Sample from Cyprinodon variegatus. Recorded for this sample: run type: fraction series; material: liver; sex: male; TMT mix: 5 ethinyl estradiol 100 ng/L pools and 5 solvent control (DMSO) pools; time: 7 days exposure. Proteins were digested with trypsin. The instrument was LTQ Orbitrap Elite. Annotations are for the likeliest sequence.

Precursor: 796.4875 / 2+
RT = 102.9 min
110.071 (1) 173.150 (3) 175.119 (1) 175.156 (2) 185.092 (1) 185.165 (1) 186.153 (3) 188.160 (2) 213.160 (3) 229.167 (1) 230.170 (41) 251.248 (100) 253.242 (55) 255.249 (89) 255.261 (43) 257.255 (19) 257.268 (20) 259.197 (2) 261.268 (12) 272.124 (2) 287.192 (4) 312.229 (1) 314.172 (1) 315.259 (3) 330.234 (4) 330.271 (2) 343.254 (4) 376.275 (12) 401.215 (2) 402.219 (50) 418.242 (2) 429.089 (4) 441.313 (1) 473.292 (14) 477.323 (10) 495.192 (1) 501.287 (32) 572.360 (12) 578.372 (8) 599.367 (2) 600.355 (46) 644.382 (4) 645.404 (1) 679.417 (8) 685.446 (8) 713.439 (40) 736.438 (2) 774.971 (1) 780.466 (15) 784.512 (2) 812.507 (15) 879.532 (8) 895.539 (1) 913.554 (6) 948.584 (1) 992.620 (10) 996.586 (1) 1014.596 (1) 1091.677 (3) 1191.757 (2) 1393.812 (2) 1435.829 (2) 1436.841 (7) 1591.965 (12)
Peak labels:
  376.275 y1
  477.323 y2
  578.372 y3
  679.417 y4
  780.466 y5
  879.532 y6
  992.620 y7
  1091.677 y8
  287.192 b1
  402.219 b2
  501.287 b3
  600.355 b4
  713.439 b5
  812.507 b6
  913.554 b7
  1014.596 b8
  895.539 b7-H2O
  996.586 b8-H2O
  259.197 a1
  473.292 a3
  572.360 a4
  685.446 a5
  784.512 a6
  1591.965 prec
  312.229 int VVL
  314.172 int DVV
  230.170 whole tag
Sequence: [+229.1629]-GDVVLVTTTTK[+229.1629]
Probability: 99%
Modifications: a TMT 6/10/11-plex tag on the N-terminus and a TMT 6/10/11-plex tag on K11 | Theoretical neutral mass: 1590.9598 Da | Precursor mass error: +0.4 ppm | Cleavages seen: 10 of 10 | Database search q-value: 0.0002 | Protein match: Amine oxidase (A0A3Q2EIN7) | Residues: 333-343 | Observed mass: 1590.960 Da